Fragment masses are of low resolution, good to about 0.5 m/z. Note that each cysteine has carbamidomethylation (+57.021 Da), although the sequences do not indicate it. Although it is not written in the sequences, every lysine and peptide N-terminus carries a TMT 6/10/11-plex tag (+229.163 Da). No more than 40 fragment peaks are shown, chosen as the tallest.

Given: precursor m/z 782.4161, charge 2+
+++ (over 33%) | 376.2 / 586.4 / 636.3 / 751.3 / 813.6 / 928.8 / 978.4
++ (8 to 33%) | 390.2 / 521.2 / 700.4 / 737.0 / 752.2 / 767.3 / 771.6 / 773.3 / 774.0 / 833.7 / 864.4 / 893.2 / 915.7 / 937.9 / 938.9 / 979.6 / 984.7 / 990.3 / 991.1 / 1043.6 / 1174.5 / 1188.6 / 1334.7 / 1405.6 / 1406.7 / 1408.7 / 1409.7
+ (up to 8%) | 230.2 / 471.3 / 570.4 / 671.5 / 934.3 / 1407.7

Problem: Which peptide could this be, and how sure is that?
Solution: CMDDLNPLK [almost certain]

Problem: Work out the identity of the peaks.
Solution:
| m/z | ion |
|---|---|
| 376.2 | y1 |
| 390.2 | b1 |
| 471.3 | y2-18 |
| 521.2 | b2 |
| 586.4 | y3 |
| 636.3 | b3 |
| 700.4 | y4 |
| 751.3 | b4 |
| 752.2 | b4 iso1 |
| 773.3 | precursor-18^2 |
| 813.6 | y5 |
| 864.4 | b5 |
| 928.8 | y6 |
| 978.4 | b6 |
| 1043.6 | y7 |
| 1174.5 | y8 |
| 1188.6 | b8 |

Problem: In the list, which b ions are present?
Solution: b1, b2, b3, b4, b5, b6 and b8.

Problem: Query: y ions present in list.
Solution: y1, y3, y4, y5, y6, y7 and y8.